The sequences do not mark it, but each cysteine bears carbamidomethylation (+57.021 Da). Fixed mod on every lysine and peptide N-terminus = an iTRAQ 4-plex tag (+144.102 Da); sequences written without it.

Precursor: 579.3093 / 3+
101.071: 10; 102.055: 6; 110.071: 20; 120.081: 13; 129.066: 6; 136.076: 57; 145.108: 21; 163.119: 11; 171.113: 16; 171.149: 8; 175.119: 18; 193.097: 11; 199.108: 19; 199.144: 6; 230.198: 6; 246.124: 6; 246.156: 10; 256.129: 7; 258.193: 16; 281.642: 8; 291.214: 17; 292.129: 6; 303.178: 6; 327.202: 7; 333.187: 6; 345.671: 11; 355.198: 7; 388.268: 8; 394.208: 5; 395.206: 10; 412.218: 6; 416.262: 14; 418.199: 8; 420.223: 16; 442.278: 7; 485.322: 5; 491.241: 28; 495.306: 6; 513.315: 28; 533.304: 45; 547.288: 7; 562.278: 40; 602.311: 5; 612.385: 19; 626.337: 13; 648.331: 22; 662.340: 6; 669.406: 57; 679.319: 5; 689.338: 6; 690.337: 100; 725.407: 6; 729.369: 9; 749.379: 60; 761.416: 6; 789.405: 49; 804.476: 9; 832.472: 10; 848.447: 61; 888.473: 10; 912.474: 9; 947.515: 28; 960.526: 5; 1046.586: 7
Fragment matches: [(175.119, "y1 +R"), (333.187, "y3 +AS"), (420.223, "y4 +S"), (533.304, "y5 +L"), (648.331, "y6 +D"), (749.379, "y7 +T"), (848.447, "y8 +V"), (947.515, "y9 +V"), (1046.586, "y10 +V"), (491.241, "b4"), (562.278, "b5 +A"), (690.337, "b6 +Q"), (789.405, "b7 +V"), (888.473, "b8 +V"), (626.337, "b6-CH4SO"), (725.407, "b7-CH4SO"), (662.340, "a6"), (129.066, "int. GA"), (171.149, "int. VV-CO"), (199.144, "int. VV"), (327.202, "int. QVV"), (101.071, "immonium Q"), (145.108, "tag ion")]
Suggested sequence: AM[+15.9949]GAAQVVVTDLSASR
Assignment confidence: 0.99
Molecular formula: C69[13C]3H126N21[15N]O25S; Precursor error: +0.3 ppm; Cleavages seen: 11 of 15; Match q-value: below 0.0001; Protein match: Sorbitol dehydrogenase (Sord, Q64442); Protein's organism: Mus musculus; Precursor neutral mass: 1734.906 Da; Order taken from the database: A1-A4, A14-S15

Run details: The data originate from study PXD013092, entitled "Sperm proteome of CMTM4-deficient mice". The sample was taken from Mus musculus. The digest was prepared with trypsin. Which instrument? Q Exactive.